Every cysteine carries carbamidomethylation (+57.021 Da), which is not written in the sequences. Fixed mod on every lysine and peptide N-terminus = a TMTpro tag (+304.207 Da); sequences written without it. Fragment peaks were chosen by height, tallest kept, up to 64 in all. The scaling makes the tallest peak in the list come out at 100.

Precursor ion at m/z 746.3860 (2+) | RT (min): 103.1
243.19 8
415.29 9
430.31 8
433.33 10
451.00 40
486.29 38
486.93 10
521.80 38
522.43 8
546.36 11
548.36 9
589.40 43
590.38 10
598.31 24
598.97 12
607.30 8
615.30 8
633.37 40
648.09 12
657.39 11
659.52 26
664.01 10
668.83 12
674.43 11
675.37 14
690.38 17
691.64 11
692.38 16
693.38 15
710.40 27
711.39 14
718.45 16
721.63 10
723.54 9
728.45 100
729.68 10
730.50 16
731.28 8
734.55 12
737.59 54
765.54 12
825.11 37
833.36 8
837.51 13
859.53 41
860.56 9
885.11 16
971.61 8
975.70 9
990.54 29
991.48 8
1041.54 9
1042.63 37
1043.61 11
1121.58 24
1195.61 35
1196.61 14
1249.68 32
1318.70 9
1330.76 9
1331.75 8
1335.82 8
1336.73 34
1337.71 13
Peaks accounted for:
mz,ion
243.19,y2
430.31,b5(2+)
433.33,b1
546.36,b2
615.30,y5-H2O
633.37,y5
659.52,b3
730.50,b4
737.59,prec-H2O(2+)
833.36,y7
859.53,b5
860.56,b5 13C
990.54,b6
991.48,b6 13C
1041.54,y9-H2O
1121.58,b7
1249.68,b8
1318.70,b9-H2O
1336.73,b9
1337.71,b9 13C
Call: QLLAEMMQSH 99%
PTMs: only the fixed ones
Share of listed intensity explained: 33%
Backbone bonds with an ion: 9 of 9
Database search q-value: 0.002
Neutral mass: 1490.757 Da
Cleavage: one end was not made by the enzyme
Residues the ladder does not order: none

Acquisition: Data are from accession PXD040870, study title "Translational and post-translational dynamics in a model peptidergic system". In terms of species, the sample is from Rattus norvegicus. The sample: strain: Sprague Dawley; material: supraoptic nucleus (neuronal cell bodies); group: treatments mixed within TMT plex: control and 48 h water deprivation; fraction: 12. Proteolytic enzyme: trypsin. Measured on Orbitrap Fusion Lumos (CID). Expect fragment mass errors of up to 0.5 m/z.